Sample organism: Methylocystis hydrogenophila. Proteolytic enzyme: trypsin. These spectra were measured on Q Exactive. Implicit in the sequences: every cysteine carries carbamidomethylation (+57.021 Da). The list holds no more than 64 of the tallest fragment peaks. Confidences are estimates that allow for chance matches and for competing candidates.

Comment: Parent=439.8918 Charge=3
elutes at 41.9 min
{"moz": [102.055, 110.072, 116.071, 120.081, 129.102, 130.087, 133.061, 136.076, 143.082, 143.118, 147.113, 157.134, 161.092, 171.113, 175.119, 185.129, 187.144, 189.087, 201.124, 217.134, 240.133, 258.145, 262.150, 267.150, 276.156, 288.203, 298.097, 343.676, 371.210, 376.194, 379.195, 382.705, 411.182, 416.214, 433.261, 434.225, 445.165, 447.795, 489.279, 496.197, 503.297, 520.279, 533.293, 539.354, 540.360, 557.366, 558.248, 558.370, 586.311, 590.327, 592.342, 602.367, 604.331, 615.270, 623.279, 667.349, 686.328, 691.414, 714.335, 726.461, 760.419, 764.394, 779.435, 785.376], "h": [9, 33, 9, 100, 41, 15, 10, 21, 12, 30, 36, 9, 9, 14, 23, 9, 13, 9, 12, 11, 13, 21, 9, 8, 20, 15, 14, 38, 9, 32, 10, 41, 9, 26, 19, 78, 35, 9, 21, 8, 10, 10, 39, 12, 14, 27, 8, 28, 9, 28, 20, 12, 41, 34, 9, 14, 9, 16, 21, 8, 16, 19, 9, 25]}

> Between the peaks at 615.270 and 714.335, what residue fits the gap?
gap=99.065; residue=valine (V); residue mass=99.068

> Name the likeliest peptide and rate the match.
1) FCHIGVAVGTEK (confident, 99%)

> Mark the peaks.
102.055	immonium E
110.072	immonium H
120.081	immonium F
129.102	y1-H2O
130.087	y1-NH3
143.118	internal-IG-CO
147.113	y1
171.113	internal-IG
258.145	y2-H2O
267.150	y5 2+
276.156	y2
298.097	internal-CH
411.182	internal-CHI
416.214	y4-H2O
434.225	y4
445.165	b3
533.293	y5
558.248	b4
604.331	y6
615.270	b5
714.335	b6
760.419	y8
785.376	b7

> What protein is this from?
Dihydrolipoyllysine-residue succinyltransferase component of 2-oxoglutarate dehydrogenase complex (odhB, A0A3G8M7M1, Methylocystis rosea), residues 294 to 305.

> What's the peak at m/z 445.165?
What appears at m/z 445.165 is b3, namely the first 3 residues (FCH), charge 1+.

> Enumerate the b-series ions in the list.
b3, b4, b5, b6 and b7.